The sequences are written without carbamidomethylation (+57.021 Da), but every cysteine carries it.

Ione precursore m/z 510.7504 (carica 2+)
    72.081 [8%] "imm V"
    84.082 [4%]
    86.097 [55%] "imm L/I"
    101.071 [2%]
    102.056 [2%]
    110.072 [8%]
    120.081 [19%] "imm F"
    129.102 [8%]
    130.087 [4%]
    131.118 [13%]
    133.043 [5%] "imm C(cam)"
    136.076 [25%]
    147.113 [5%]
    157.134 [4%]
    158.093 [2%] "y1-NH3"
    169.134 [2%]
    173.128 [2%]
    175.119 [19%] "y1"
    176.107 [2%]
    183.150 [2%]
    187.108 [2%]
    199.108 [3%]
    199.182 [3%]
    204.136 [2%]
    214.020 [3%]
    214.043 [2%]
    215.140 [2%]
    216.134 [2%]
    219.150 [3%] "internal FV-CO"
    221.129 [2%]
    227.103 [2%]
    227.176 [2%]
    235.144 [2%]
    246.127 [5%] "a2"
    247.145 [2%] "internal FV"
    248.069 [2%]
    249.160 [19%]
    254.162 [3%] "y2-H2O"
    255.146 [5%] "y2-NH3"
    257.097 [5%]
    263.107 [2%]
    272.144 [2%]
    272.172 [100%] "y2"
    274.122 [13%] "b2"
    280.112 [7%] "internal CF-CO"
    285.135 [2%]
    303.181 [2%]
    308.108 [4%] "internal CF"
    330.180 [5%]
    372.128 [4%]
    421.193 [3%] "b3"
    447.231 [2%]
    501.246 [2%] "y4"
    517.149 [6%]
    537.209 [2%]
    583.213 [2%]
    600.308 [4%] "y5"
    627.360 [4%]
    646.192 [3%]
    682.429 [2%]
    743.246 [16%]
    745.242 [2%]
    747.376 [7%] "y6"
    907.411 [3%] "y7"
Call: ICFVNDPR 99%
Modified residues: only the fixed ones
Precursor mass error: +0.4 ppm
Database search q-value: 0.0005
Protein: Bleomycin hydrolase (Blmh, Q8R016)
Location: 268-275
Protein's organism: Mus musculus
Observed mass: 1019.486 Da
Stretches of unproven order: N5-D6

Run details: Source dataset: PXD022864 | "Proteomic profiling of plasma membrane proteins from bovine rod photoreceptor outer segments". The study covers Bos taurus and Mus musculus. The sample: material: retina serial section; section number: 2. The protease used was trypsin. Recorded with HCD fragmentation (instrument: Q Exactive HF).